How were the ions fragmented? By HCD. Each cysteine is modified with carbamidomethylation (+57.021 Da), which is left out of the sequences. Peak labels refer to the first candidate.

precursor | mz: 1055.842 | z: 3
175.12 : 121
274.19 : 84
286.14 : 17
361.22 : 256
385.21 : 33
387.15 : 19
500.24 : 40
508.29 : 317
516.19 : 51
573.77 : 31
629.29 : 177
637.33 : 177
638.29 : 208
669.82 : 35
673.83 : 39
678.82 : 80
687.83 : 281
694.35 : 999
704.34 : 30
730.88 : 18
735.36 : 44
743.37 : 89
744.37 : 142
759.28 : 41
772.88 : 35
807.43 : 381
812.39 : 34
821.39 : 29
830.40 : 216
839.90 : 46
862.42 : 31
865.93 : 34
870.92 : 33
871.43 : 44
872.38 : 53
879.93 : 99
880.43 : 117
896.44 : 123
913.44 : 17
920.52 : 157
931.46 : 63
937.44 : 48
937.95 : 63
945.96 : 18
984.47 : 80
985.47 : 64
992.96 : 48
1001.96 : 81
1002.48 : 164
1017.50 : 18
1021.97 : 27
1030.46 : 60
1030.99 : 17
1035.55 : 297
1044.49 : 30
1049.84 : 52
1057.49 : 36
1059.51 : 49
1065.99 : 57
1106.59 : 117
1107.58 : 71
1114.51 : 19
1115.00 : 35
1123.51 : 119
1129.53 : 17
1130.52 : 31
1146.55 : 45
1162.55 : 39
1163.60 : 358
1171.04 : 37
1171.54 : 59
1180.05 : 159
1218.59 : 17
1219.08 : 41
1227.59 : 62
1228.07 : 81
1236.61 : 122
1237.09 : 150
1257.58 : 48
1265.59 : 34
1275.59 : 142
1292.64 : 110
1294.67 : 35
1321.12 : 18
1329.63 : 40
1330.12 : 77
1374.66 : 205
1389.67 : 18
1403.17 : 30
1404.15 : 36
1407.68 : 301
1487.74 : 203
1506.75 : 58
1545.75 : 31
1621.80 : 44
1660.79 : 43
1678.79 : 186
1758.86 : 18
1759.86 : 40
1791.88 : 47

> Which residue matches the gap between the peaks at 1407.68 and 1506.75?
The two peaks differ by 99.07; this matches valine (V), residue mass 99.07.

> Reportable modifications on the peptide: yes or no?
Nope.

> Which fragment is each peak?
175.12 y1; 274.19 y2; 286.14 internal-IGD; 361.22 y3; 385.21 internal-VIGD; 387.15 internal-GDVD; 508.29 y4; 573.77 b11 2+; 629.29 b12-H2O 2+; 637.33 y5; 638.29 b12 2+; 678.82 b13-H2O 2+; 687.83 b13 2+; 694.35 y6; 704.34 y13 2+; 735.36 b14-H2O 2+; 743.37 b6; 744.37 b14 2+; 772.88 b15 2+; 807.43 y7; 812.39 b7-H2O; 821.39 b16-H2O 2+; 830.40 b7; 839.90 y16 2+; 870.92 b17-H2O 2+; 871.43 b17-H2O 2+ 13C; 879.93 b17 2+; 880.43 b17 2+ 13C; 896.44 y17 2+; 913.44 b8-H2O; 920.52 y8; 931.46 b8; 937.44 b18 2+; 937.95 b18 2+ 13C; 984.47 b9-H2O; 992.96 b19-H2O 2+; 1001.96 b19 2+; 1002.48 b9; 1030.46 b20 2+; 1035.55 y9; 1049.84 precursor-H2O 3+; 1059.51 b10; 1065.99 b21 2+; 1106.59 y10; 1114.51 b22-H2O 2+; 1115.00 b22-H2O 2+ 13C; 1123.51 b22 2+; 1146.55 b11; 1163.60 y11; 1171.04 b23-H2O 2+; 1171.54 b23-H2O 2+ 13C; 1180.05 b23 2+; 1227.59 b24-H2O 2+; 1236.61 b24 2+; 1257.58 b12-H2O; 1275.59 b12; 1292.64 y12; 1329.63 b26 2+; 1330.12 b26 2+ 13C; 1374.66 b13; 1389.67 y13-H2O; 1403.17 b27 2+; 1407.68 y13; 1487.74 b14; 1506.75 y14; 1660.79 y16-H2O; 1678.79 y16; 1758.86 b17; 1791.88 y17

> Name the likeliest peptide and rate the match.
SLYHELSTAGSEVIGDVDEGADLLGEFSVR
Posterior probability: 99%